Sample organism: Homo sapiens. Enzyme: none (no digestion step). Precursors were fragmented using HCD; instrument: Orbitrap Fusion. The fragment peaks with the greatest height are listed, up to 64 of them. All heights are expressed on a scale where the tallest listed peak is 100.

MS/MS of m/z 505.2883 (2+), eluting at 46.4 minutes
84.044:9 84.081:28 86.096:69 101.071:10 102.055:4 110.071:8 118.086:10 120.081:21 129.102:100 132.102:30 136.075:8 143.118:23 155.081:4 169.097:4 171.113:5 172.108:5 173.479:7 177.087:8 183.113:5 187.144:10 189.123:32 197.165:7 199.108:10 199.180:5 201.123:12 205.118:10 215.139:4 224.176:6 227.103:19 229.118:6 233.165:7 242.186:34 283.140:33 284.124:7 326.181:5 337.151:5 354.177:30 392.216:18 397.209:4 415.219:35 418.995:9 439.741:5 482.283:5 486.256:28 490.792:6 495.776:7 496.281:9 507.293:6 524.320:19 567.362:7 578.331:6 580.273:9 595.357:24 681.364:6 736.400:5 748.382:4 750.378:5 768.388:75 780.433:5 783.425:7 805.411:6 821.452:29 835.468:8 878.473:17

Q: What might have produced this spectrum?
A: KLPGQAPEGL
Reliability: high

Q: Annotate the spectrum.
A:
84.044: immonium E-18
84.081: immonium K-17
86.096: immonium L/I
101.071: immonium Q
102.055: immonium E
132.102: y1
155.081: internal PG
169.097: internal AP
171.113: y2-18
189.123: y2
199.108: internal PE-28
224.176: b2-18
227.103: internal PE
242.186: b2
283.140: internal PGQ
284.124: internal PEG
354.177: internal PGQA
397.209: y4-18
415.219: y4
439.741: b9^2
486.256: y5
496.281: prec-18^2
507.293: b5-17
524.320: b5
567.362: a6
578.331: b6-17
580.273: internal PGQAPE
595.357: b6
750.378: y8-18
768.388: y8
821.452: b8
878.473: b9

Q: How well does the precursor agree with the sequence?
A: m/z calculated: 505.2875. Resulting error: +1.6 ppm.